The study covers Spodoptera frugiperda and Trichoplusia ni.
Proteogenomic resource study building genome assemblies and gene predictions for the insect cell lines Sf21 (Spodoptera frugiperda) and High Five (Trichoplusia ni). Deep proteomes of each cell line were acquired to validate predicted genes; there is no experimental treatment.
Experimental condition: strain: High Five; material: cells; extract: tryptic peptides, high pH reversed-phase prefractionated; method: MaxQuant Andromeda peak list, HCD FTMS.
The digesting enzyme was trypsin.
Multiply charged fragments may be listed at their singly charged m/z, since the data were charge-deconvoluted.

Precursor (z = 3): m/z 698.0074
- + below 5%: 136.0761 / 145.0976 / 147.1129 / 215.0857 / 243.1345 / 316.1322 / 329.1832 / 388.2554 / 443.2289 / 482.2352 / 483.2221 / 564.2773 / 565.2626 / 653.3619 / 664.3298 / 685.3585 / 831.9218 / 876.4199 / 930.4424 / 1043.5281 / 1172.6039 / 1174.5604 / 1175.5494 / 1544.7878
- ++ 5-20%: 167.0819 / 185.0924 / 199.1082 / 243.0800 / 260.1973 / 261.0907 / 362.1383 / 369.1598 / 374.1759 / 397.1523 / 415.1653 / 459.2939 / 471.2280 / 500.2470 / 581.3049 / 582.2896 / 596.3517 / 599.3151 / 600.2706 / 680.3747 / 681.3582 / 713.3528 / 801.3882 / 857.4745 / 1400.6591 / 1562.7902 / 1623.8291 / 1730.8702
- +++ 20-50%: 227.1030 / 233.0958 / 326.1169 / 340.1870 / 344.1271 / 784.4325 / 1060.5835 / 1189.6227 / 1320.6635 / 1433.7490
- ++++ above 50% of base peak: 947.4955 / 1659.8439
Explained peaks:
136.08  immonium Y
147.11  y1
199.11  internal PE-CO
227.10  internal PE
233.10  a2
243.08  b2-H2O
243.13  internal EL
260.20  y2
261.09  b2
340.19  internal PEL
344.13  b3-H2O
362.14  b3
374.18  internal ELM
388.26  y3
415.17  b4-H2O
459.29  y4
471.23  internal PELM
596.35  y5
600.27  internal PELME
680.37  y6-NH3
713.35  internal PELMEL
784.43  y7
947.50  y8
1060.58  y9
1172.60  y10-NH3
1189.62  y10
1320.66  y11
1433.75  y12
1544.79  y13-H2O
1562.79  y13
1659.84  y14
1730.87  y15
Sequence: EMTAPELMELYSTHAQLK, probability 99%
Mods: none | Theoretical neutral mass: 2091.0017 Da | Matched intensity: 74% | Backbone bonds with an ion: 15 of 17 | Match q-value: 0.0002 | Observed mass: 2091.000 Da | Residues the ladder does not order: E1-M2, S12-T13